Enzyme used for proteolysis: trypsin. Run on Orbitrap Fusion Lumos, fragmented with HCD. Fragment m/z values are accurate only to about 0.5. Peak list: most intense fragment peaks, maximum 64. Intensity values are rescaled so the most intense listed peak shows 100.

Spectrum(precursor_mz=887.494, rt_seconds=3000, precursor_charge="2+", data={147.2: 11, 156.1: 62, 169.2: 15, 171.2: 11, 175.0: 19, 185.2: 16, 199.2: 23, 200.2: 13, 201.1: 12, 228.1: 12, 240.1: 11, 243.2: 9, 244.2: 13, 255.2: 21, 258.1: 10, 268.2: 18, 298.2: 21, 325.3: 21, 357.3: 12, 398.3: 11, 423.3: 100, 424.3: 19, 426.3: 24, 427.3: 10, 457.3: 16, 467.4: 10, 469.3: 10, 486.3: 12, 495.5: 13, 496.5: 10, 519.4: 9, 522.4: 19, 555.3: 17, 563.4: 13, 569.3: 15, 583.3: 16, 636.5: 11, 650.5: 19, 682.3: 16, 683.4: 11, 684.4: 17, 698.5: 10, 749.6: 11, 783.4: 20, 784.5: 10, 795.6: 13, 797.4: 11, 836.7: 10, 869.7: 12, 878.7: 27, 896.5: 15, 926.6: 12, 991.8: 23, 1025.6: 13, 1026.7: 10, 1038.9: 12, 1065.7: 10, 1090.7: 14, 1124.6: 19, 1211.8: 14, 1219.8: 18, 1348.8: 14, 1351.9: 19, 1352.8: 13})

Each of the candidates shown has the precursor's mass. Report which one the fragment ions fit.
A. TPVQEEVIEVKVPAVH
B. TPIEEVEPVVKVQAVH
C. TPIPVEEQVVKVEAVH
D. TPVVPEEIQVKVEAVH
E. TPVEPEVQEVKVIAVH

Selected: A, TPVQEEVIEVKVPAVH.

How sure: 0.99
Ion assignments:
mz,ion
156.1,y1
255.2,y2
423.3,y4
522.4,y5
650.5,y6
749.6,y7
991.8,y9
1090.7,y10
1219.8,y11
1348.8,y12
199.2,b2
298.2,b3
426.3,b4
555.3,b5
684.4,b6
783.4,b7
896.5,b8
1025.6,b9
1124.6,b10
1351.9,b12
171.2,a2
398.3,a4
878.7,precursor-H2O^2+
424.3,y4 iso1
784.5,b7 iso1
1026.7,b9 iso1
1352.8,b12 iso1